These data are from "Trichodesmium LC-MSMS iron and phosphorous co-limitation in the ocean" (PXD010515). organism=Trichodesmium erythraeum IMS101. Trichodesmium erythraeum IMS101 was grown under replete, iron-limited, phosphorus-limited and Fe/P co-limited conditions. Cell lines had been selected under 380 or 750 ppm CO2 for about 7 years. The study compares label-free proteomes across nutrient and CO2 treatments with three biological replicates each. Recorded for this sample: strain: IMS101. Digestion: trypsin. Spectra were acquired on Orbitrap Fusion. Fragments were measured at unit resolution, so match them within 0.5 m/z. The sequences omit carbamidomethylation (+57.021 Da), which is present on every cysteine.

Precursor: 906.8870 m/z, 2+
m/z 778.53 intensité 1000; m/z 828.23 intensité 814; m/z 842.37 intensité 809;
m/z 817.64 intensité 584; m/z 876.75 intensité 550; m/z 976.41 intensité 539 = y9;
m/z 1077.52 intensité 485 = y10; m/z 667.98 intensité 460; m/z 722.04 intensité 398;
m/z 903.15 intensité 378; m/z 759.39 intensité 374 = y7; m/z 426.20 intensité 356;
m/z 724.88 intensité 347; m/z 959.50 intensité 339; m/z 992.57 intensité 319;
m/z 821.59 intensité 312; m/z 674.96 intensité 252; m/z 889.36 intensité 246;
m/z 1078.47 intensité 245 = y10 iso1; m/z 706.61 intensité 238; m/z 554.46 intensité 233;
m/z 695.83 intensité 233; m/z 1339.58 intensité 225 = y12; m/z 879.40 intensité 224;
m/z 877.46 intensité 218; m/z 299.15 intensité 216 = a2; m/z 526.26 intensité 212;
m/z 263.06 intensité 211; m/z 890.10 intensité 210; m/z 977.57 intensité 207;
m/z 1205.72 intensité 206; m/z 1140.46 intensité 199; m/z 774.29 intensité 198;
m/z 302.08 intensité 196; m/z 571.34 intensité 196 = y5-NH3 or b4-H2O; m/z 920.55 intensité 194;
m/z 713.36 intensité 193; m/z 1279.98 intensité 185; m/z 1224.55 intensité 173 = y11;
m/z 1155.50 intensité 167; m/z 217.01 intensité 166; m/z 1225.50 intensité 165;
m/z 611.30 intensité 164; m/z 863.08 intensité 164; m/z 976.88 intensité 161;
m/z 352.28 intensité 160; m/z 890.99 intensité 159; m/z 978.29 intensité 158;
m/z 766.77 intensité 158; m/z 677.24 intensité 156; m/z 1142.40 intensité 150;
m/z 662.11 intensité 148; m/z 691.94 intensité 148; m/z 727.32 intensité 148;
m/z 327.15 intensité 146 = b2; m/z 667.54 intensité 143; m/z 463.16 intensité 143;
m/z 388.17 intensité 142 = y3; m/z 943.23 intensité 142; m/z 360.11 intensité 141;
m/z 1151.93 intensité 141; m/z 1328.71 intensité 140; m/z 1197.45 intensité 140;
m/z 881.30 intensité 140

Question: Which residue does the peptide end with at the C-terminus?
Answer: R, arginine.

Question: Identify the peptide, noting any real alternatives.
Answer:
* YYM(+15.99)DFTGCGNSLNVR (99%)